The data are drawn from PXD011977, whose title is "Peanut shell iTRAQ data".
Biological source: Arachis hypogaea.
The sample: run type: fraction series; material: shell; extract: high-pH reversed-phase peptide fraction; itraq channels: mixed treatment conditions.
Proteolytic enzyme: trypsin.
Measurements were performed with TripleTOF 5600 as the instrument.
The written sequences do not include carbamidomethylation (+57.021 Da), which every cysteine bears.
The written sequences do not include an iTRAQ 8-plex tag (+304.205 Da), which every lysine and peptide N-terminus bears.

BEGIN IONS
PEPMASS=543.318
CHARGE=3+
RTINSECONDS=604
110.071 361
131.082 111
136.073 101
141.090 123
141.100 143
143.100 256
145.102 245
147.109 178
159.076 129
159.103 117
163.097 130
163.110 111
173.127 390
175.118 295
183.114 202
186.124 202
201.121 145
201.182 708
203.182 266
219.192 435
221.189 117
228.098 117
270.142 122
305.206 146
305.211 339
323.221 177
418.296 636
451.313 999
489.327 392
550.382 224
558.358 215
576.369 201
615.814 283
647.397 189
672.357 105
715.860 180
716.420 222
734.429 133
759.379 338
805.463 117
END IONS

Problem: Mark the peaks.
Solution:
- intact tag, 305.211
- b1+, 418.296
- y1+, 451.313
- b2+, 489.327
- y2+, 550.382
- b3-H2O+, 558.358
- b3+, 576.369
- b4+, 647.397
- b5-H2O+, 716.420
- b5+, 734.429
- b6+, 805.463

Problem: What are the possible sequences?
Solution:
  LASASADGTVK [0.99]

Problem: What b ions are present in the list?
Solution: b1, b2, b3, b4, b5 and b6.

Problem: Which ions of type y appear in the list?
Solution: y1 and y2.